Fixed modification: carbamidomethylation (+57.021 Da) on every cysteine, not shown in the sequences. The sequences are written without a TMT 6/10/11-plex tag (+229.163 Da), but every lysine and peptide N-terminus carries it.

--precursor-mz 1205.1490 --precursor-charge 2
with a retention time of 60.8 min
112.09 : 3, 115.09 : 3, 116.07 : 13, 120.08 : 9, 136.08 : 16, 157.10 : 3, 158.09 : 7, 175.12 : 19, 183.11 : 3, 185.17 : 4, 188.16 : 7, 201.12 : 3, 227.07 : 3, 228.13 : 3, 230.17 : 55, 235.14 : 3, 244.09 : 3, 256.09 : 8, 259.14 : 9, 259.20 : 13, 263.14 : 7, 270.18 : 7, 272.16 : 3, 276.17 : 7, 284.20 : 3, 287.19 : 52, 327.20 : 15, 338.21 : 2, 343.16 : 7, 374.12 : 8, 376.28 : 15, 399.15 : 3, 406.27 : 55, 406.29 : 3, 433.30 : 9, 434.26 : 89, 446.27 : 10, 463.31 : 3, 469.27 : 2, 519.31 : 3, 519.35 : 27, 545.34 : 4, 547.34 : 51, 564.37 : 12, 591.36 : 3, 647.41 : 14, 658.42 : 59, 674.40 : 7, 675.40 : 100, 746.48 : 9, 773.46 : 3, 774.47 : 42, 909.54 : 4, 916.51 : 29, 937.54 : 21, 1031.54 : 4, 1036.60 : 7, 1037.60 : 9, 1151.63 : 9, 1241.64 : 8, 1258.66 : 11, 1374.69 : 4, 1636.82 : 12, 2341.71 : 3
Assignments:
b4 675.40
b2 434.26
y6 658.42
a2 406.27
whole tag 230.17
b1 287.19
b3 547.34
b5 774.47
y8 916.51
a3 519.35
b6 937.54
y1 175.12
imm Y 136.08
a4 647.41
a1 259.20
y11 1258.66
y4 446.27
b8 1151.63
a5 746.48
y2-17 259.14
imm F 120.08
y11-17 1241.64
int. DE(+14.02)D 374.12
int. VAV 270.18
int. VY 263.14
int. VDQ 343.16
b7 1036.60
y2 276.17
y1-17 158.09
y5 545.34
a6 909.54
y9 1031.54
int. VY-28 235.14
int. VT 201.12
int. IVA 284.20
int. AVT 272.16
int. VT-18 183.11
int. DQ 244.09
y7 773.46
imm R-17 112.09
int. QV 228.13
Shortlist:
* GFIQVYVDQVDE(+14.02)DIVAVTR (highly likely, 90%)
Modified residues: methylation on E12
Precursor error: +1.8 ppm
Share of listed intensity explained: 84%
Bonds covered: 16 of 18
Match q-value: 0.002
Order taken from the database: Q9-V10, A16-V17

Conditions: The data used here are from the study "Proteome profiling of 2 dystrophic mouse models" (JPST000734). Organism of origin: Mus musculus. The sample: strain: C57BL/6 background; material: tibialis anterior muscle; health: mixed: healthy and Duchenne muscular dystrophy models; time: 80 weeks of age; multiplexed genotypes: wild type, mdx, mdx52 (3 mice each); fraction: IEF fraction 14. The proteins underwent trypsin digestion. MS2 spectra: HCD, acquired on Q Exactive.